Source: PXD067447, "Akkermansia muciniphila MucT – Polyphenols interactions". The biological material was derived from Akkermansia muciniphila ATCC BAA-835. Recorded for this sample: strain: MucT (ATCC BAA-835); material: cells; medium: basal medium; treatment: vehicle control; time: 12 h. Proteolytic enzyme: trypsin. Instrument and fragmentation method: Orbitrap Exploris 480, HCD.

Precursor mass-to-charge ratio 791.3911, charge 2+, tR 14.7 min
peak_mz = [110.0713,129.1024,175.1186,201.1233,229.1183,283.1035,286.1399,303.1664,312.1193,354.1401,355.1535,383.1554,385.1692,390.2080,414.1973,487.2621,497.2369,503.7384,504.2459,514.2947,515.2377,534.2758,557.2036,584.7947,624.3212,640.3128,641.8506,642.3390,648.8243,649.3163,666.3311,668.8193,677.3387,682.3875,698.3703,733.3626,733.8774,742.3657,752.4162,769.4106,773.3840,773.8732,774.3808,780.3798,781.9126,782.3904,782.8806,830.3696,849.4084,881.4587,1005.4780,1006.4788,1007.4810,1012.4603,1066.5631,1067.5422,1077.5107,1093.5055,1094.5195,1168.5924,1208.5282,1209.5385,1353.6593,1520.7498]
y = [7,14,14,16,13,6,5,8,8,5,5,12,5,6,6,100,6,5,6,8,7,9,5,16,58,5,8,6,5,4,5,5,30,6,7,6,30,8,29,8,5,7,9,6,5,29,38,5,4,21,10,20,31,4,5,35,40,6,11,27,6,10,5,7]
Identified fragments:
mz,ion
175.1186,y1 +R
390.2080,y3 +TN
487.2621,y4 +P
624.3212,y5 +H
752.4162,y6 +K
881.4587,y7 +E
1067.5422,y8 +W
534.2758,y8^2
1168.5924,y9 +T
584.7947,y9^2
648.8243,y10^2 +Q
1353.6593,y11 +G
677.3387,y11^2
733.8774,y12^2 +L
229.1183,b2 +DL
286.1399,b3 +G
414.1973,b4 +Q
515.2377,b5 +T
830.3696,b7 +WE
640.3128,y10-17^2
668.8193,y11-17^2
497.2369,b5-18
1077.5107,b9-18
201.1233,a2
782.3904,parent-18^2
782.8806,parent-17^2
110.0713,H immonium
ID: DLGQTWEKHPTNR
Est. probability: 0.99
Other possibilities: n/a
Modified residues: none; Calculated monoisotopic mass: 1580.7696 Da; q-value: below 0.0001; Source protein: exo-alpha-sialidase (Amuc_1835, B2UN42); Protein's organism: Akkermansia muciniphila; Measured neutral mass: 1580.768 Da; Order not shown by the fragments: T11-N12